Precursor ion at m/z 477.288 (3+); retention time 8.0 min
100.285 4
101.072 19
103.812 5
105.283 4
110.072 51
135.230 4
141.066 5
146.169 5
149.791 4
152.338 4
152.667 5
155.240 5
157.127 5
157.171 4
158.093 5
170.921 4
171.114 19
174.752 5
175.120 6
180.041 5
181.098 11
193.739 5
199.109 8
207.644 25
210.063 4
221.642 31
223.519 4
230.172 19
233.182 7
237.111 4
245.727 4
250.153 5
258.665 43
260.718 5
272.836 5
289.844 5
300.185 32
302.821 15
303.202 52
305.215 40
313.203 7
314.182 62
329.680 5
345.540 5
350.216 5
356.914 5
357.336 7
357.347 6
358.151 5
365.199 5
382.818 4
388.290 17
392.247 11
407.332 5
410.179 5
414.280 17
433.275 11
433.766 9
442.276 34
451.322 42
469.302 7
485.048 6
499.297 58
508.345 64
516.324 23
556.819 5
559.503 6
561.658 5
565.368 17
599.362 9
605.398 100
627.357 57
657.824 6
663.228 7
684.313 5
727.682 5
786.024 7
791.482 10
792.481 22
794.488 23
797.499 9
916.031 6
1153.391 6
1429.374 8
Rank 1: [TMTpro]-HGQPTPGK[TMTpro]
Probability correct: 90%
Chemical formula: C51[13C]14H106N14[15N]4O17; Matched intensity: 55%; Bond coverage: 6 of 7; Organism: Mus musculus; Residues whose order the peaks leave open: P4-T5
What each peak is: 451.322 -> y1; 508.345 -> y2; 605.398 -> y3; 303.202 -> y3^2; 442.276 -> b1; 221.642 -> b1^2; 499.297 -> b2; 250.153 -> b2^2; 627.357 -> b3; 314.182 -> b3^2; 414.280 -> a1; 599.362 -> a3; 171.114 -> internal PT-28; 181.098 -> internal PT-18; 199.109 -> internal PT; 101.072 -> imm Q; 110.072 -> imm H; 305.215 -> cleaved tag

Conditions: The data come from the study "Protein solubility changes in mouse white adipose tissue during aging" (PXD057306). Organism: Mus musculus. The proteins had been digested by trypsin. The mass spectrometer used was Q Exactive HF, with HCD as the fragmentation method.